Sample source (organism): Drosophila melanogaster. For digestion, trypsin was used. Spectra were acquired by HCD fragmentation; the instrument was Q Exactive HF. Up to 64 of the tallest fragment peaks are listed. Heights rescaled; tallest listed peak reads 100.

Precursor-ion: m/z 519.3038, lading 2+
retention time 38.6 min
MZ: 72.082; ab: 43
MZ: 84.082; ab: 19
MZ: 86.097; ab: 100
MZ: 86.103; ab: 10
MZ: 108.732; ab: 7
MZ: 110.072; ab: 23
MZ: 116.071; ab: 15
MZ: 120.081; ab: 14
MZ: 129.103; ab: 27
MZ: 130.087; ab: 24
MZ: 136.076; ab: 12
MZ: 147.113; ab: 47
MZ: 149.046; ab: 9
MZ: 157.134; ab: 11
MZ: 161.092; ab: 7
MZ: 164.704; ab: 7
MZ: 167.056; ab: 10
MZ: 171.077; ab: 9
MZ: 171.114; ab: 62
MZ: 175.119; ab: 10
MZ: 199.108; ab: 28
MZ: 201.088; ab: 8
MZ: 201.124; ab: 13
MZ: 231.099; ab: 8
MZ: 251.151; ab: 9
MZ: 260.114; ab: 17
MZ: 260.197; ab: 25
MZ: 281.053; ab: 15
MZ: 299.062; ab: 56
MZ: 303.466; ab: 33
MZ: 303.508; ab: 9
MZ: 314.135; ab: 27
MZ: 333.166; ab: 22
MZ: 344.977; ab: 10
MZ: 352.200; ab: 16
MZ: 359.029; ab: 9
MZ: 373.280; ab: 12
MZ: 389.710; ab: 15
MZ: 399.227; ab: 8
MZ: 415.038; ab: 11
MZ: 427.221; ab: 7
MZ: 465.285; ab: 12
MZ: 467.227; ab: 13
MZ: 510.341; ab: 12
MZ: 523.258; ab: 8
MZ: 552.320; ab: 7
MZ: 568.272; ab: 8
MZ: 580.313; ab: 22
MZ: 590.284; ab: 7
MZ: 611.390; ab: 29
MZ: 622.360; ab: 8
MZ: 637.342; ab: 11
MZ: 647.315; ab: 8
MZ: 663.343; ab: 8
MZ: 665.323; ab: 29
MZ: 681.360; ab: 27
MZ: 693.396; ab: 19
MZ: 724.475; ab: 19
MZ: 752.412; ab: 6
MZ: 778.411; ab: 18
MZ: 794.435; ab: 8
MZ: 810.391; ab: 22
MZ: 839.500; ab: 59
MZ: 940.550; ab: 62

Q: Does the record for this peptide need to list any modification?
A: No, none.

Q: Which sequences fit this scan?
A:
#1 PTDITHLIK, very high

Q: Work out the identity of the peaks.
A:
84.082	immonium K-NH3
86.097	immonium L/I
110.072	immonium H
129.103	y(1)-H2O
130.087	y(1)-NH3
147.113	y(1)
171.114	a(2)
199.108	b(2)
251.151	internal HL
260.197	y(2)
314.135	b(3)
333.166	b(6)²⁺
352.200	internal ITH
373.280	y(3)
389.710	b(7)²⁺
399.227	a(4)
427.221	b(4)
465.285	internal ITHL
467.227	internal DITH
510.341	y(4)
611.390	y(5)
647.315	b(6)-H2O
665.323	b(6)
724.475	y(6)
778.411	b(7)
839.500	y(7)
940.550	y(8)